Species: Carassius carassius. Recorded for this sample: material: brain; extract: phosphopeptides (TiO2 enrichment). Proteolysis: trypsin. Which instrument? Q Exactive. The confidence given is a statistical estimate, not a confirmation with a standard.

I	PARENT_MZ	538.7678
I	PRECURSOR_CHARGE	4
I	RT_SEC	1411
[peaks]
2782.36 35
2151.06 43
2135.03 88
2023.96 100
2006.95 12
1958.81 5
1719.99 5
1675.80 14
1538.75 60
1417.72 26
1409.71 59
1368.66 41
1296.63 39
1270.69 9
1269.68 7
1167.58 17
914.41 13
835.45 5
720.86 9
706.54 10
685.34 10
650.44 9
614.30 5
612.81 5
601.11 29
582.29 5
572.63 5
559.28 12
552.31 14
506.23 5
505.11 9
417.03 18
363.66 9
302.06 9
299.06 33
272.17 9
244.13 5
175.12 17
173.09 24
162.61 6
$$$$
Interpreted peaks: y1 (175.12); y9 (1167.58); y10 (1296.63); y11 (1409.71); y12 (1538.75); y13 (1675.80); y13^3+ (559.28); y16 (2023.96); b5 (614.30); y16-17 (2006.95); b6-17^2+ (363.66)
Top hit: KSNFHELEQEREEAIHR
Assignment confidence: good
Modified residues: none | Chemical formula: C91H142N30O31 | Calculated monoisotopic mass: 2151.0457 Da | Precursor mass error: -1.7 ppm | Matched intensity: 41% | Bond coverage: 7 of 16 | Protein: Homer protein homolog 3-like isoform X1 (LOC113111933, A0A6P6QH91) | Observed mass: 2151.042 Da | Residues whose order the peaks leave open: S2-F4, Q9-H16